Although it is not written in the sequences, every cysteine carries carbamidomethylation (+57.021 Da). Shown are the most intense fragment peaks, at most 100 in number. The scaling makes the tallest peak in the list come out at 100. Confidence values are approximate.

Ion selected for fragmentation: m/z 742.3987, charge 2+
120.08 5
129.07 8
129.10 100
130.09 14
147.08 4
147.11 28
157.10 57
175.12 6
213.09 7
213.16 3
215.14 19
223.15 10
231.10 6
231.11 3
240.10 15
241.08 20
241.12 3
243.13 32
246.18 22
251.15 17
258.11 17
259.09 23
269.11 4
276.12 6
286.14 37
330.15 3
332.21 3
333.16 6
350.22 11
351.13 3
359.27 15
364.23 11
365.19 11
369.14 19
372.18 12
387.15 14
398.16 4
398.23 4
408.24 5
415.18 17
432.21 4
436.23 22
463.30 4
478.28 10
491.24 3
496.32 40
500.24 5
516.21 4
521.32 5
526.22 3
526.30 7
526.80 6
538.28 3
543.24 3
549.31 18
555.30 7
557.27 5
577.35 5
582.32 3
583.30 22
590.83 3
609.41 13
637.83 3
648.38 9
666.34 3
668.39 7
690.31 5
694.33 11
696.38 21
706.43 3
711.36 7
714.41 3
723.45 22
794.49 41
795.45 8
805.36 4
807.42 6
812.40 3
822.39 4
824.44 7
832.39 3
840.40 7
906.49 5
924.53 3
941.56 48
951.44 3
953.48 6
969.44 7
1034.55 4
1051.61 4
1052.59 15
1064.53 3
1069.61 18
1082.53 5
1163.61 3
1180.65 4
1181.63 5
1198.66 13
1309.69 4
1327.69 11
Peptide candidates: {"(carb)-IEEQFANLHIVK": 0.99}
Molecular formula: C67H106N18O20
Cleavages seen: 11 of 11
Organism: Homo sapiens
Neutral mass: 1482.783 Da
Order taken from the database: none
Labelled peaks: 120.08 imm(F), 129.10 a1, 130.09 y1-NH3, 147.11 y1, 157.10 b1, 213.16 internal-IV, 223.15 internal-LH-CO, 231.10 internal-EE-CO, 240.10 internal-EQ-H2O, 241.08 internal-EE-H2O, 246.18 y2, 251.15 internal-LH, 258.11 internal-EQ, 259.09 internal-EE, 286.14 b2, 333.16 internal-FAN, 350.22 internal-HIV, 359.27 y3, 364.23 internal-LHI, 365.19 internal-NLH, 369.14 internal-EEQ-H2O, 387.15 internal-EEQ, 415.18 b3, 436.23 internal-ANLH, 463.30 internal-LHIV, 478.28 internal-NLHI, 496.32 y4, 526.22 b4-NH3, 526.80 y9-NH3^2, 543.24 b4, 590.83 y10-H2O^2, 609.41 y5, 690.31 b5, 706.43 y6-NH3, 723.45 y6, 794.49 y7, 924.53 y8-NH3, 941.56 y8, 1052.59 y9-NH3, 1069.61 y9, 1180.65 y10-H2O, 1181.63 y10-NH3, 1198.66 y10, 1309.69 y11-H2O, 1327.69 y11

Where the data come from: In terms of species, the sample is from Homo sapiens. Sample conditions: clinical group: histologically normal; time: adult; material: CD4+ T cells; extract: basic reversed-phase peptide fractionation; method: basic reversed-phase fractionation, LTQ Orbitrap Elite; fraction: 21. The sample was digested using trypsin. Ions fragmented via HCD.